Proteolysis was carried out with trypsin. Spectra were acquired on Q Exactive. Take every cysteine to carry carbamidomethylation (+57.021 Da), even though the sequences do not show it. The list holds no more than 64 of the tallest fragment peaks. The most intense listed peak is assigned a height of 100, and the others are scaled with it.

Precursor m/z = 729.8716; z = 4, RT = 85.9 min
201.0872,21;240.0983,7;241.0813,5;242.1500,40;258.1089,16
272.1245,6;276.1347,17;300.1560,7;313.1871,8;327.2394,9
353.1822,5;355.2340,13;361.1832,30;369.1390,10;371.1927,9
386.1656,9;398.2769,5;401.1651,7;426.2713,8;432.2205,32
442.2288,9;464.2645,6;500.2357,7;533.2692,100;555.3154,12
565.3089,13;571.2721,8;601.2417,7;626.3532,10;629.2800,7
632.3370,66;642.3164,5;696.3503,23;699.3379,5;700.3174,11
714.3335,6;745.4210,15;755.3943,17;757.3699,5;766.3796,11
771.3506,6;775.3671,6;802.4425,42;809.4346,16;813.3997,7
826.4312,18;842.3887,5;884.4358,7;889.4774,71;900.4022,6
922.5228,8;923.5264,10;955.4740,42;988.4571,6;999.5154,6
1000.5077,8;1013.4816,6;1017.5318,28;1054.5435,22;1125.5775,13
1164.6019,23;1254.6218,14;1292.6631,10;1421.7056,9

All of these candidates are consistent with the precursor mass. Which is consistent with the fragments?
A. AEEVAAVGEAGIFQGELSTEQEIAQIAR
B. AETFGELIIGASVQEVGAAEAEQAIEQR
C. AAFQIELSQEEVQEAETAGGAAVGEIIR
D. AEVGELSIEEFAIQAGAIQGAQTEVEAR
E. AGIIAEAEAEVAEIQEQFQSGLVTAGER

The peptide is AGIIAEAEAEVAEIQEQFQSGLVTAGER (E). Matches (b and y ions) = 3 for A, 2 for B, 0 for C, 2 for D and 22 for E.

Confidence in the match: very strong
Fragment annotation: {"AE internal": 201.09, "QE-H2O internal": 240.10, "b3": 242.15, "QE internal": 258.11, "AEA internal": 272.12, "QF internal": 276.13, "AEV internal": 300.16, "a4": 327.24, "EIQ-H2O internal": 353.18, "b4": 355.23, "y3": 361.18, "EIQ internal": 371.19, "QEQ internal": 386.17, "a5": 398.28, "AEAE internal": 401.17, "b5": 426.27, "y4": 432.22, "AEIQ internal": 442.23, "EIQE internal": 500.24, "y5": 533.27, "b6": 555.32, "b7": 626.35, "y6": 632.34, "y7": 745.42, "b8": 755.39, "y14-H2O 2+": 766.38, "y8": 802.44, "b9": 826.43, "y9": 889.48, "b10": 955.47, "y10-H2O": 999.52, "y10-NH3": 1000.51, "y10": 1017.53, "b11": 1054.54, "b12": 1125.58, "y11": 1164.60, "b13": 1254.62, "y12": 1292.66, "y13": 1421.71}